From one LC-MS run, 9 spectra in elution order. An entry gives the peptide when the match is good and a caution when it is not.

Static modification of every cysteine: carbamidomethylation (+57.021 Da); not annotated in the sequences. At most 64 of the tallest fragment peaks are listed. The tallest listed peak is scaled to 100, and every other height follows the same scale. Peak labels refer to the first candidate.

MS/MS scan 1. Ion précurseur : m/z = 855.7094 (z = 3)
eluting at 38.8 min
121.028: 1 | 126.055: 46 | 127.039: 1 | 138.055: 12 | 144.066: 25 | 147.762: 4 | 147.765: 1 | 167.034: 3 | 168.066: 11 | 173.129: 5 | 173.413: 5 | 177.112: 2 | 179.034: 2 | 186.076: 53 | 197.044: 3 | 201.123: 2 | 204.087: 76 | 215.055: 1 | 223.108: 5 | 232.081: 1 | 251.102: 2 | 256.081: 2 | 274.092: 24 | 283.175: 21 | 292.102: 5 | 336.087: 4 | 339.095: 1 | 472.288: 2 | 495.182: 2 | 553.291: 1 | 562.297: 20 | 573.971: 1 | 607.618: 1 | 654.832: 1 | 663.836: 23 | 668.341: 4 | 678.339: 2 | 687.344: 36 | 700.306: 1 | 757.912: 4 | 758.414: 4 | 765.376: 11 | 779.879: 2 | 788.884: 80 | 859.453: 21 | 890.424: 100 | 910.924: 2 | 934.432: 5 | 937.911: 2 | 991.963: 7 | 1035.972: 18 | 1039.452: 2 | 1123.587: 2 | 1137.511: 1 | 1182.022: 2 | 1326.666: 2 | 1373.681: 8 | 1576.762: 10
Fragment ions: none made
Suggested sequence: unidentified
Observed mass: 2564.106 Da

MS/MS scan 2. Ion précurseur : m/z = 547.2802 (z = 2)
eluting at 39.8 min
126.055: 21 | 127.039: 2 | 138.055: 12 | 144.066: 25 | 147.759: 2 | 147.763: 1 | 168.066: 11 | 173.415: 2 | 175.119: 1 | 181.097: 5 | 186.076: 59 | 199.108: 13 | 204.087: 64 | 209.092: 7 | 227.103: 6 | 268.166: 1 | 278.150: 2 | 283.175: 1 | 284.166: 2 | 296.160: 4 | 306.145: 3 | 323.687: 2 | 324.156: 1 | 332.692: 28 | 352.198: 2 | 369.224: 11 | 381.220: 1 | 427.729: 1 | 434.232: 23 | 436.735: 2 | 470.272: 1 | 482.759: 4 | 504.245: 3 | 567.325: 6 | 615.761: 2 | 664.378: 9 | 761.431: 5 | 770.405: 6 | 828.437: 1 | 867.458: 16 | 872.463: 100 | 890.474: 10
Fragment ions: 175.119 (y1 +R) | 369.224 (y3 +PP) | 470.272 (y4 +T) | 567.325 (y5 +P) | 284.166 (y5^2+) | 664.378 (y6 +P) | 332.692 (y6^2+) | 761.431 (y7 +P) | 381.220 (y7^2+) | 227.103 (b2 +EP) | 324.156 (b3 +P) | 352.198 (y3-NH3) | 323.687 (y6-H2O^2+) | 209.092 (b2-H2O) | 306.145 (b3-H2O) | 504.245 (b5-H2O) | 199.108 (a2) | 296.160 (a3) | 138.055 (HexNAc fragment) | 144.066 (HexNAc fragment) | 168.066 (HexNAc-2H2O) | 186.076 (HexNAc-H2O) | 204.087 (HexNAc) | 890.474 (Y0)
Suggested sequence: EPPPT(+203.08)PPR
Posterior probability: 90%
Mods: O-linked sugar of composition HexNAc1 on T5
Molecular formula: C48H76N12O17
Monoisotopic mass: 1092.5451 Da
Bond coverage: 6 of 7
Taxon: Homo sapiens
Observed mass: 1092.546 Da

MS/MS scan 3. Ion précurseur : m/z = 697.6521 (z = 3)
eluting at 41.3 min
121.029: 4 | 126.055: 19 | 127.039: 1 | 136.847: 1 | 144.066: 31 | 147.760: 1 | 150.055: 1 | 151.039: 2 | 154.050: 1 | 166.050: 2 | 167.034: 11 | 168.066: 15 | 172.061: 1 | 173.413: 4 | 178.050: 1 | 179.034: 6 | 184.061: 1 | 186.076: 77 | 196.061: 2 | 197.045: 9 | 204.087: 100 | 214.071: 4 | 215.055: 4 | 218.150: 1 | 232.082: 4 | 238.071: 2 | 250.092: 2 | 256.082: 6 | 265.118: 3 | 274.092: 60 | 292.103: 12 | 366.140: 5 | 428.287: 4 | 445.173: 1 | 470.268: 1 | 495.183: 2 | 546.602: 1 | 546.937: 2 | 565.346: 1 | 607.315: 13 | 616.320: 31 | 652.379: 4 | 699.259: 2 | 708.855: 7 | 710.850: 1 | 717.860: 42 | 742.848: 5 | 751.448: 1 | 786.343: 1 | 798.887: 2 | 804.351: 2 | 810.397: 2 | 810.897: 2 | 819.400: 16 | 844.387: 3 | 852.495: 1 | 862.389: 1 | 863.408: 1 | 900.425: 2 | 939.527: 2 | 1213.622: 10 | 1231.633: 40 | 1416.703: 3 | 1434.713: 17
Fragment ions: 218.150 (y2 +AK) | 428.287 (y4 +PI) | 565.346 (y5 +H) | 652.379 (y6 +S) | 751.448 (y7 +V) | 852.495 (y8 +T) | 939.527 (y9 +S) | 470.268 (y9^2+) | 804.351 (b7) | 786.343 (b7-H2O) | 265.118 (a2) | 144.066 (HexNAc fragment) | 168.066 (HexNAc-2H2O) | 186.076 (HexNAc-H2O) | 204.087 (HexNAc) | 274.092 (NeuAc-H2O) | 292.103 (NeuAc) | 366.140 (HexHexNAc) | 616.320 (Y0^2+) | 717.860 (Y1^2+) | 1231.633 (Y0) | 1434.713 (Y1)
Suggested sequence: EYSTVSHPIAK with O-linked sugar of composition HexNAc2Hex1NeuAc1 (+859.307 Da) (unlocalised)
Posterior probability: 90%
Observed mass: 2089.934 Da

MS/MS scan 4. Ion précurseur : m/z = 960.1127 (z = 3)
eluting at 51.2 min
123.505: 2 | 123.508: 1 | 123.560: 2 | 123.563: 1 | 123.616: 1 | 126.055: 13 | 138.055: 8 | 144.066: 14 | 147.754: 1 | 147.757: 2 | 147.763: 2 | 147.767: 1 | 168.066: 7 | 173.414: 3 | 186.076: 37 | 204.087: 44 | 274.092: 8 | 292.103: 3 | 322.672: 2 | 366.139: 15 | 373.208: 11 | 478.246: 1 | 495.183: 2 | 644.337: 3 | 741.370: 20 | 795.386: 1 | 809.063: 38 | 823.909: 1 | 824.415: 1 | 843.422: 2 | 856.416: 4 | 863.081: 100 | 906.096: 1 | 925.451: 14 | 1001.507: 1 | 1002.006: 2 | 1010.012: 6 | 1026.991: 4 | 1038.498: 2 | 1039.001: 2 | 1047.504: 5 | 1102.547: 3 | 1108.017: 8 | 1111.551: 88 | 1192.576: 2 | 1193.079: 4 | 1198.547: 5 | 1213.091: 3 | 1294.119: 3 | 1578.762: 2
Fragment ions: none made
Suggested sequence: unidentified
Observed mass: 2877.316 Da

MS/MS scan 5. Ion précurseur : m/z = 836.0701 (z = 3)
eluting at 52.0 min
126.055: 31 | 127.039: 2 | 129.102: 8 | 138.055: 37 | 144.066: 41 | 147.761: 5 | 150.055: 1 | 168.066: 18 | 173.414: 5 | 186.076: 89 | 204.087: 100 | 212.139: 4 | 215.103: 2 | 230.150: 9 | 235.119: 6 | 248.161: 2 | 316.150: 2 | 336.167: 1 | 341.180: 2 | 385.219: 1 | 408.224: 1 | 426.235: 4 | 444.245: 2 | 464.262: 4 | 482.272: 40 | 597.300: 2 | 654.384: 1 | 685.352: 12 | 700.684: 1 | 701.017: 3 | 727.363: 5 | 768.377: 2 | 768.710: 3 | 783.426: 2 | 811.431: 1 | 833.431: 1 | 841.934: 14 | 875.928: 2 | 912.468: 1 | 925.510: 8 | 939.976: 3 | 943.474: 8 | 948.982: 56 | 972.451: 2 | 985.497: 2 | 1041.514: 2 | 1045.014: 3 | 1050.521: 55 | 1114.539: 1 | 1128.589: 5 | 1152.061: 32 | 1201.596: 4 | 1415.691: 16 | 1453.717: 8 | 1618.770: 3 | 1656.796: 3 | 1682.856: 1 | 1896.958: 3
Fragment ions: 248.161 (y2 +TK) | 385.219 (y3 +H) | 482.272 (y4 +P) | 597.300 (y5 +D) | 811.431 (y7 +TL) | 985.497 (y9 +SS) | 1114.539 (y10 +E) | 1453.717 (y13 +PLE) | 727.363 (y13^2+) | 1682.856 (y15 +TK) | 841.934 (y15^2+) | 215.103 (b2 +VD) | 316.150 (b3 +T) | 444.245 (b4 +K) | 654.384 (b6 +PL) | 783.426 (b7 +E) | 912.468 (b8 +E) | 1415.691 (b13) | 875.928 (b16^2+ +PHT) | 129.102 (y1-H2O) | 230.150 (y2-H2O) | 464.262 (y4-H2O) | 426.235 (b4-H2O) | 138.055 (HexNAc fragment) | 144.066 (HexNAc fragment) | 168.066 (HexNAc-2H2O) | 186.076 (HexNAc-H2O) | 204.087 (HexNAc) | 700.684 (Y1^3+) | 948.982 (Y0^2+) | 1050.521 (Y1^2+) | 1896.958 (Y0) | 235.119 (internal PH) | 336.167 (internal PHT)
Suggested sequence: VDTKPLEESSTLDPHTK + O-linked sugar of composition HexNAc3 (+609.238 Da) (site open)
Posterior probability: 90%
Observed mass: 2505.188 Da

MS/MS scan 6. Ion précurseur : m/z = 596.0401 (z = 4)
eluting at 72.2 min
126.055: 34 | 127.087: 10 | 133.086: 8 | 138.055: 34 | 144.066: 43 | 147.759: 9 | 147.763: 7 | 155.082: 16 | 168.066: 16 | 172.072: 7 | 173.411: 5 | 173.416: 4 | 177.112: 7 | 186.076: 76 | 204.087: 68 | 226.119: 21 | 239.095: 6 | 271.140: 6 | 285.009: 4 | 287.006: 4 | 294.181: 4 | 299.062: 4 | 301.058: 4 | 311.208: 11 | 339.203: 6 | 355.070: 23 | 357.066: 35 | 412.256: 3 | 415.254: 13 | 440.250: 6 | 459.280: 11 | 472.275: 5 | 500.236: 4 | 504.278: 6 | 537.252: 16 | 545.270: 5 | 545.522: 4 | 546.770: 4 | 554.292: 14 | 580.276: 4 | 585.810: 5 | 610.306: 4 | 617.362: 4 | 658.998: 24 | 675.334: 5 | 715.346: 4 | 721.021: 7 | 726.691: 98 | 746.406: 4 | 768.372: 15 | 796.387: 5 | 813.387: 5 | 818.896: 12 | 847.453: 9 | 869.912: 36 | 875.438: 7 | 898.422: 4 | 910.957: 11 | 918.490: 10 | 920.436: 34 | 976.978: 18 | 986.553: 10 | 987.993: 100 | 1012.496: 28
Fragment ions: none made
Suggested sequence: unidentified
Observed mass: 2380.131 Da

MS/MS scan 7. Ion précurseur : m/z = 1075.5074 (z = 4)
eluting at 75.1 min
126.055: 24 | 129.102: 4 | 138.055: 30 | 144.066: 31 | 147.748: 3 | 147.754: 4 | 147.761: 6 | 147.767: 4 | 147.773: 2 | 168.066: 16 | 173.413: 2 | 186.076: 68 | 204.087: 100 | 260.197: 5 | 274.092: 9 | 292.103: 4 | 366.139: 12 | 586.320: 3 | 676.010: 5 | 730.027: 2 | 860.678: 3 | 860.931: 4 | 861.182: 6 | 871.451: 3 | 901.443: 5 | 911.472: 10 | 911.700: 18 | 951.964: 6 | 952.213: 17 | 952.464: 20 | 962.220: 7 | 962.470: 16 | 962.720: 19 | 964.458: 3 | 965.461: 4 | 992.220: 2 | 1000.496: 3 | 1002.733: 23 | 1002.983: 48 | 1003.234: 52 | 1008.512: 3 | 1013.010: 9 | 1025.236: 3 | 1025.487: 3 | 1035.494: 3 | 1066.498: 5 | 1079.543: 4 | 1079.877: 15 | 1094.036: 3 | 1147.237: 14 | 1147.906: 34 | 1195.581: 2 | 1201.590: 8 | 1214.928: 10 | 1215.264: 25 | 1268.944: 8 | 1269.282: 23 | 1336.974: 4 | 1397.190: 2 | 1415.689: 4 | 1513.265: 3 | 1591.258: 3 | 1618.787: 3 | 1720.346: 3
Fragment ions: none made
Suggested sequence: not identified
Observed mass: 4298.000 Da

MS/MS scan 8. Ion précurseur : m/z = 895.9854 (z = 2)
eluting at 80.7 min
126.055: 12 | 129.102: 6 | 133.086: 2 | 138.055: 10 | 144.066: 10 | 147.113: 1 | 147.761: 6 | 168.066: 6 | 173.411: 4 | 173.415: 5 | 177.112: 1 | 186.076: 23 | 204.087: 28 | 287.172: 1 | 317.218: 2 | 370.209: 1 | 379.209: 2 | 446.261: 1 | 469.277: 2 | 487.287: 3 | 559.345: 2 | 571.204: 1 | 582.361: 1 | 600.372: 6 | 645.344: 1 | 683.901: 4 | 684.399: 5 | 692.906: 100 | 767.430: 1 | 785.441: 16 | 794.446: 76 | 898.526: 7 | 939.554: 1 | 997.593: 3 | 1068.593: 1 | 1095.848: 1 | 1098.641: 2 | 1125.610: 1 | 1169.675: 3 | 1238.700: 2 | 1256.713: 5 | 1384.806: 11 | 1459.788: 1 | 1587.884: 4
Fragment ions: 147.113 (y1 +K) | 317.218 (y3 +GI) | 446.261 (y4 +E) | 559.345 (y5 +I) | 785.441 (y7 +PE) | 898.526 (y8 +I) | 997.593 (y9 +V) | 1098.641 (y10 +T) | 1169.675 (y11 +A) | 1256.713 (y12 +S) | 287.172 (b3 +KSA) | 487.287 (b5 +TV) | 600.372 (b6 +I) | 939.554 (b9 +PEI) | 1068.593 (b10 +E) | 1125.610 (b11 +G) | 1238.700 (b12 +I) | 129.102 (y1-H2O) | 767.430 (y7-H2O) | 370.209 (b4-H2O) | 469.277 (b5-H2O) | 582.361 (b6-H2O) | 138.055 (HexNAc fragment) | 144.066 (HexNAc fragment) | 168.066 (HexNAc-2H2O) | 186.076 (HexNAc-H2O) | 204.087 (HexNAc) | 692.906 (Y0^2+) | 794.446 (Y1^2+) | 1384.806 (Y0) | 1587.884 (Y1)
Suggested sequence: KSATVIPEIEGIK with O-linked sugar of composition HexNAc2 (+406.159 Da) (unlocalised)
Posterior probability: 90%
Observed mass: 1789.956 Da

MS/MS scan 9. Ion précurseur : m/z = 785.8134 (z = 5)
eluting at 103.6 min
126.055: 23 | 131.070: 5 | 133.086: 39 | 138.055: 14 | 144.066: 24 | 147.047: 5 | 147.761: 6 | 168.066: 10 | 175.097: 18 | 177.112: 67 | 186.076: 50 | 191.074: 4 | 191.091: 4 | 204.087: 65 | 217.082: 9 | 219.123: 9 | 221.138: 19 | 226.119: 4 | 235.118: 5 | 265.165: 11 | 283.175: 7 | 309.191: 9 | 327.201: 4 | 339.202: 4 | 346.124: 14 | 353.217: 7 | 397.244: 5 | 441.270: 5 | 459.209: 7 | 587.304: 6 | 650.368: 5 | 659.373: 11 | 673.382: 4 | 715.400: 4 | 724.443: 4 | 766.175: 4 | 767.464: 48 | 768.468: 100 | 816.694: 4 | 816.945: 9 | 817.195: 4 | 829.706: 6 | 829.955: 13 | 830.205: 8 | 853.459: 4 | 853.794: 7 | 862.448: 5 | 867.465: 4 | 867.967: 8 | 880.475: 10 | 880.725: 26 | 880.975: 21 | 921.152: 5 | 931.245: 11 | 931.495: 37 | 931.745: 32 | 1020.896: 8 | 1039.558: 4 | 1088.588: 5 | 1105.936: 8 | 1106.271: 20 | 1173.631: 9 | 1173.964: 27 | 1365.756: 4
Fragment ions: none made
Suggested sequence: none found
Observed mass: 3924.031 Da

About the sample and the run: The sample material stems from Homo sapiens. The study probes the ovarian cancer O-glycoproteome for Tn-carrying glycopeptides that bind the dendritic cell lectin MGL, using lectin weak affinity chromatography with MGL or VVA on glycoengineered ovarian cancer cells (COSMC knockout SimpleCells) and tumor tissues. These runs are VVA-enriched glycopeptides from total cell lysate or secretome of two ovarian cancer cell lines. Digest: trypsin. Fragment spectra were generated by HCD and measured on Orbitrap Fusion.